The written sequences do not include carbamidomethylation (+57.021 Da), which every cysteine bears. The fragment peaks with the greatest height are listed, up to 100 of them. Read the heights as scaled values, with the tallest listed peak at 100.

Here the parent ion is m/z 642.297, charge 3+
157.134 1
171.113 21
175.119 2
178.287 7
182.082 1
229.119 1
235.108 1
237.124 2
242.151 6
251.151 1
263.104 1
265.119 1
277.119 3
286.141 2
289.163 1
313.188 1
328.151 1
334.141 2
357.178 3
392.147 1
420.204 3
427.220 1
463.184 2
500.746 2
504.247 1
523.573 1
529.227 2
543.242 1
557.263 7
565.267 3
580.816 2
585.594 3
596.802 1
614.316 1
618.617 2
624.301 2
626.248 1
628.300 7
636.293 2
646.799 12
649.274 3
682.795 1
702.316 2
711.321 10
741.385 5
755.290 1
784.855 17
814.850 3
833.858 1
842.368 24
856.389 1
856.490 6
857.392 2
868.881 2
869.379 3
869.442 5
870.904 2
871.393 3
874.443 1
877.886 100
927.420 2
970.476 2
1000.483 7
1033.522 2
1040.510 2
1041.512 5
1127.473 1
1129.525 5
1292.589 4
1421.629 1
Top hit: AVADFEYEMQLAHMNR (0.99)
Modifications: none; Chemical formula: C83H125N23O26S2; Calculated monoisotopic mass: 1923.8608 Da; Share of listed intensity explained: 81%; Bond coverage: 15 of 15; Source protein: Phosphopantetheine adenylyltransferase (coaD, P0A6I7); Residues: 92-107; Organism: Escherichia coli; Observed mass: 1923.869 Da; Stretches of unproven order: none
Assigned peaks:
- 171.113: b2
- 175.119: y1
- 235.108: DF-CO internal
- 242.151: b3
- 263.104: DF internal
- 277.119: FE internal
- 286.141: VAD internal
- 289.163: y2
- 313.188: QLA internal
- 334.141: ADF internal
- 357.178: b4
- 392.147: DFE internal
- 420.204: y3
- 463.184: ADFE internal
- 500.746: y8++
- 504.247: b5
- 557.263: y4
- 565.267: y9++
- 585.594: y14+++
- 618.617: y15+++
- 628.300: y5
- 636.293: p-H2O+++
- 646.799: y10++
- 702.316: y11-H2O++
- 711.321: y11++
- 741.385: y6
- 784.855: y12++
- 833.858: y13-NH3++
- 842.368: y13++
- 868.881: y14-H2O++
- 869.379: y14-NH3++
- 869.442: y7
- 877.886: y14++
- 927.420: y15++
- 1000.483: y8
- 1129.525: y9
- 1292.589: y10
- 1421.629: y11

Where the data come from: The sample was prepared from Escherichia coli. Experimental condition: fraction: peptide SEC fraction 10. Proteolysis was carried out with trypsin. Tandem mass spectra were obtained on Orbitrap Fusion Lumos by means of HCD fragmentation.